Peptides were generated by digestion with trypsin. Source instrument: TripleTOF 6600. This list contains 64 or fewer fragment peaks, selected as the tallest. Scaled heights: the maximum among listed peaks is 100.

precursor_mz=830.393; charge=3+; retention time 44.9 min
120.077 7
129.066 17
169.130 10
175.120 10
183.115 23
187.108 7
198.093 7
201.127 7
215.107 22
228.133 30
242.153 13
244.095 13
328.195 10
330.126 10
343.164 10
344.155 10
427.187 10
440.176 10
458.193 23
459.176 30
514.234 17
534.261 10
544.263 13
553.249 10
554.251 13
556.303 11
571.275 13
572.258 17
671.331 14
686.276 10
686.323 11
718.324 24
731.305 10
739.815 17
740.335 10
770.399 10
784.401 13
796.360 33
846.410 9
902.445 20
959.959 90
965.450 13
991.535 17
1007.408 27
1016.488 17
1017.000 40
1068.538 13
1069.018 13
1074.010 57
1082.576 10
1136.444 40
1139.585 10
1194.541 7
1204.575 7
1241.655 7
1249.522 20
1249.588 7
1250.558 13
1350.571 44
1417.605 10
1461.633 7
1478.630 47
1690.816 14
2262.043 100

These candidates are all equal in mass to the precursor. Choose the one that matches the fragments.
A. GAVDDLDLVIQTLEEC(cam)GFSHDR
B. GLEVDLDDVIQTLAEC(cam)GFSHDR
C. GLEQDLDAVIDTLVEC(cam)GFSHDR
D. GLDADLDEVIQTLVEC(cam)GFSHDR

Answer: A

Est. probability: 99%
Assigned peaks:
129.066: b2
175.120: y1
228.133: b3
343.164: b4
440.176: b5-H2O
458.193: b5
514.234: y4
571.275: b6
718.324: y6
731.305: y12-NH3^2
739.815: y12^2
796.360: y13^2
902.445: y15^2
959.959: y16^2
1007.408: y8
1016.488: y17^2
1074.010: y18^2
1136.444: y9
1139.585: b11
1249.522: y10
1350.571: y11
1461.633: y12-NH3
1478.630: y12
1690.816: y14
2262.043: y19